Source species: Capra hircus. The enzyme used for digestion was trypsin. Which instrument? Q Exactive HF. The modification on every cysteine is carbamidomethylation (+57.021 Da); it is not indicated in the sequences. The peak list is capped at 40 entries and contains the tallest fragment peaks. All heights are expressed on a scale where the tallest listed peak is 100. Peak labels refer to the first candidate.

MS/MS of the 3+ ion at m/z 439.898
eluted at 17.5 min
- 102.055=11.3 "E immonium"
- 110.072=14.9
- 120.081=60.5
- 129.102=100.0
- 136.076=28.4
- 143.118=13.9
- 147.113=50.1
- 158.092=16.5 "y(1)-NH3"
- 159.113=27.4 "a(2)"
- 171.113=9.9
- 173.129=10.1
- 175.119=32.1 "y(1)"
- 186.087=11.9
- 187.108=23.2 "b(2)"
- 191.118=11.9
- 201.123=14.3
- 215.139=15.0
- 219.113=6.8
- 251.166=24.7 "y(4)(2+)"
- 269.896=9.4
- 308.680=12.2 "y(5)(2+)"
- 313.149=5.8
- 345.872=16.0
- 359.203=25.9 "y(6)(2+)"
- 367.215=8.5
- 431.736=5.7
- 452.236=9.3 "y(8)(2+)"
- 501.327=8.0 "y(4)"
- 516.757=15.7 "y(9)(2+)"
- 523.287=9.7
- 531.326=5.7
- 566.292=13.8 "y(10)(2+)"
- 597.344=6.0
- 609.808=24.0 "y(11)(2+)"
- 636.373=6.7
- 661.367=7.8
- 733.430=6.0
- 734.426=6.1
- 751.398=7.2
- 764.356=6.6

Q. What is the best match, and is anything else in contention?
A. VSVEADTN(deam)GLRR (confidence 0.99)

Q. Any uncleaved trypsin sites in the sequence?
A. 1, after R11.